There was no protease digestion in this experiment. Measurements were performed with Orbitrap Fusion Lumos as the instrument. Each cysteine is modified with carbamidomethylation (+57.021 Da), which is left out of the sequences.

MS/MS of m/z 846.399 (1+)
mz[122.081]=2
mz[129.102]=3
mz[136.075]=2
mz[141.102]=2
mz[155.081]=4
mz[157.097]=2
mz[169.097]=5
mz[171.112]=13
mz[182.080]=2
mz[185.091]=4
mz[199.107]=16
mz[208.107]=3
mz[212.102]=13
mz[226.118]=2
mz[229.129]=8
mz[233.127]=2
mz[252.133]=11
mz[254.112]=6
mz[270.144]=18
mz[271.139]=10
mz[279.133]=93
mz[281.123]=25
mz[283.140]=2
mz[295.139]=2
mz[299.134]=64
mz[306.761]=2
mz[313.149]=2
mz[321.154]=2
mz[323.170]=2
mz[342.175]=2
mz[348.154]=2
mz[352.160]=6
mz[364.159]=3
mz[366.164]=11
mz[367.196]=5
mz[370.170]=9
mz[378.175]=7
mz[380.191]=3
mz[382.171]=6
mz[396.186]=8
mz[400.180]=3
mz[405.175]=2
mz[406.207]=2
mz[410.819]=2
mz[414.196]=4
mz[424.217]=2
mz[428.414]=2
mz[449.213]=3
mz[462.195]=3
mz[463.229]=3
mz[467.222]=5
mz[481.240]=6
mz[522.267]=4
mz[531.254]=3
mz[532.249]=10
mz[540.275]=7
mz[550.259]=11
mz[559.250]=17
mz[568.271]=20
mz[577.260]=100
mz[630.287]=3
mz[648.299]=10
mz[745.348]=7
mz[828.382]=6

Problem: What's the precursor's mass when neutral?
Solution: The neutral mass is 845.392 Da, from (m/z − 1.00728) × 1.

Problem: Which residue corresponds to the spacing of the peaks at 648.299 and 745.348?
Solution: Spacing 97.049 -> proline (P), residue mass 97.053.

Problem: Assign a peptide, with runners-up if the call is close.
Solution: TPAPGGSPY, near certain, 99%

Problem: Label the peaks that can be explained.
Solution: 577.26 y6, 279.13 y2, 299.13 internal PGGS, 568.27 b7, 270.14 b3, 559.25 y6-H2O, 199.11 b2, 212.10 internal PGG, 171.11 a2, 550.26 b7-H2O, 366.16 y3, 648.30 y7, 396.19 internal PGGSP, 745.35 y8, 540.28 a7, 481.24 b6, 828.38 prec-H2O, 467.22 internal PAPGGS, 367.20 b4, 169.10 internal PA, 155.08 internal PG, 185.09 internal SP, 462.20 y5-H2O, 463.23 b6-H2O, 630.29 y7-H2O, 380.19 internal PAPGG, 226.12 internal APG, 283.14 internal APGG, 348.15 y3-H2O, 323.17 internal PAPG, 405.18 y4-H2O, 157.10 internal SP-CO, 424.22 b5, 406.21 b5-H2O, 141.10 internal PA-CO, 136.08 immonium Y, 182.08 y1

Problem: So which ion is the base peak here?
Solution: The m/z 577.260 peak is y6, meaning the last 6 residues (PGGSPY), charge 1+.

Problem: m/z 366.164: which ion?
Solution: The peak at m/z 366.164 comes from y3, that is, the last 3 residues (SPY), charge 1+.

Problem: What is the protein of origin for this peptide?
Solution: Protein polybromo-1 (PBRM1, Q86U86, Homo sapiens), residues 1549 to 1557.